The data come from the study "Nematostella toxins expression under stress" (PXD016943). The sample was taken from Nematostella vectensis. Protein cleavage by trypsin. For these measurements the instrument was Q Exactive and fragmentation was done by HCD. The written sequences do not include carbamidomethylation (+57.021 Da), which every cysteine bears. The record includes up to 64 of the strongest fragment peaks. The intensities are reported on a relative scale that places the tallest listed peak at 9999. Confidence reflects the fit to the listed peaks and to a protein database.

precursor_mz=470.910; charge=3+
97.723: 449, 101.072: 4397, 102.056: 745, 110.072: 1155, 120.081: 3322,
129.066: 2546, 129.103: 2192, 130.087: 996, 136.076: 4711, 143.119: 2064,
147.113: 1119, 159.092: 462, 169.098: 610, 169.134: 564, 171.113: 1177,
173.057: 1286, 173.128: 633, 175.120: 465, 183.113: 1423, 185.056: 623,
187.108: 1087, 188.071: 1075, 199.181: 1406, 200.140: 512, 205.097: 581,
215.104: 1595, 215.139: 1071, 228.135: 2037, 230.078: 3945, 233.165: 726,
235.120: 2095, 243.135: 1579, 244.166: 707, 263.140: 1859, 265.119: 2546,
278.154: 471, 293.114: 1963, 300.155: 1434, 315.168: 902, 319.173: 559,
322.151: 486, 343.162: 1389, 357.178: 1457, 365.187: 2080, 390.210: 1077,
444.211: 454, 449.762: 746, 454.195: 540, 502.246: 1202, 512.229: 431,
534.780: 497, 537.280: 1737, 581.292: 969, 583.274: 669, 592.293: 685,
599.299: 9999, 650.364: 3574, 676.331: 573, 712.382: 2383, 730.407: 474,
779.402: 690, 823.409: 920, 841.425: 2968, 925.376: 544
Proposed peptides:
- GAVDGGLEIPHSMK (very high)
Elemental formula: C60H99N17O20S
Monoisotopic mass: 1409.6973 Da
Cleavages seen: 10 of 13
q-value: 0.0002
Precursor neutral mass: 1409.708 Da
Peak annotations:
m/z 147.113: y1
m/z 278.154: y2
m/z 365.187: y3
m/z 502.246: y4
m/z 599.299: y5
m/z 300.155: y5++
m/z 712.382: y6
m/z 841.425: y7
m/z 534.780: y10++
m/z 592.293: y11++
m/z 129.066: b2
m/z 228.135: b3
m/z 343.162: b4
m/z 129.103: y1-H2O
m/z 130.087: y1-NH3
m/z 581.292: y5-H2O
m/z 823.409: y7-H2O
m/z 101.072: a2
m/z 200.140: a3
m/z 315.168: a4
m/z 230.078: internal-DGG
m/z 322.151: internal-PHS
m/z 357.178: internal-GGLE
m/z 102.056: imm. E
m/z 110.072: imm. H
Probably co-isolated: YELFAGSR, 2+, precursor 471.74. Ions: y1 175.120, b2 293.114, y3 319.173, y4 390.210, y5 537.280, y6 650.364, y7 779.402